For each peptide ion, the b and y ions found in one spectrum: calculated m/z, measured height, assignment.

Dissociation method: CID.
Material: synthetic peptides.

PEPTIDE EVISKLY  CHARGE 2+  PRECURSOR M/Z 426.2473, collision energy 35
m/z: 670.41 Int.: 2.0 [b6] / m/z: 623.38 Int.: 32.0 [y5] / m/z: 510.29 Int.: 100.0 [y4] / m/z: 342.20 Int.: 2.0 [b3] / m/z: 312.19 Int.: 69.0 [y5(2+)] /
m/z: 295.17 Int.: 13.0 [y2] / m/z: 229.12 Int.: 9.0 [b2] / m/z: 182.08 Int.: 56.0 [y1]

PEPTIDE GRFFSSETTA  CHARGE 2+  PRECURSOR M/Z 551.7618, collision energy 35
m/z: 912.42 Int.: 41.0 [b8] / m/z: 889.39 Int.: 3.0 [y8] / m/z: 811.37 Int.: 19.0 [b7] / m/z: 742.33 Int.: 5.0 [y7] / m/z: 682.33 Int.: 15.0 [b6] /
m/z: 595.30 Int.: 19.0 [b5] / m/z: 523.25 Int.: 7.0 [y9(2+)] / m/z: 508.27 Int.: 41.0 [b4] / m/z: 507.24 Int.: 100.0 [b9(2+)] / m/z: 456.71 Int.: 3.0 [b8(2+)] /
m/z: 421.19 Int.: 10.0 [y4] / m/z: 406.19 Int.: 1.0 [b7(2+)] / m/z: 361.20 Int.: 5.0 [b3] / m/z: 298.15 Int.: 1.0 [b5(2+)] / m/z: 292.15 Int.: 11.0 [y3] /
m/z: 214.13 Int.: 2.0 [b2] / m/z: 191.10 Int.: 19.0 [y2]

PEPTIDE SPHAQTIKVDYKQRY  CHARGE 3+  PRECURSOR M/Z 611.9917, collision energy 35
m/z: 872.43 Int.: 7.7 [y6] / m/z: 826.95 Int.: 23.1 [b14(2+)] / m/z: 825.44 Int.: 38.5 [y13(2+)] / m/z: 757.40 Int.: 100.0 [y5] / m/z: 721.39 Int.: 23.1 [y11(2+)] /
m/z: 594.34 Int.: 15.4 [y4] / m/z: 539.29 Int.: 15.4 [b10(2+)] / m/z: 521.25 Int.: 15.4 [b5] / m/z: 486.25 Int.: 15.4 [y7(2+)] / m/z: 466.24 Int.: 7.7 [y3] /
m/z: 379.20 Int.: 38.5 [y5(2+)]

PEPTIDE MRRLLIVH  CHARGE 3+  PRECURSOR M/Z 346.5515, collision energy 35
m/z: 783.50 Int.: 2.0 [b6] / m/z: 594.40 Int.: 2.0 [y5] / m/z: 481.31 Int.: 3.0 [y4] / m/z: 441.79 Int.: 100.0 [b7(2+)] / m/z: 392.25 Int.: 54.0 [b6(2+)] /
m/z: 375.75 Int.: 3.0 [y6(2+)] / m/z: 368.23 Int.: 4.0 [y3] / m/z: 335.71 Int.: 7.0 [b5(2+)] / m/z: 279.17 Int.: 2.0 [b4(2+)] / m/z: 255.15 Int.: 4.0 [y2] /
m/z: 222.63 Int.: 8.0 [b3(2+)] / m/z: 156.08 Int.: 35.0 [y1]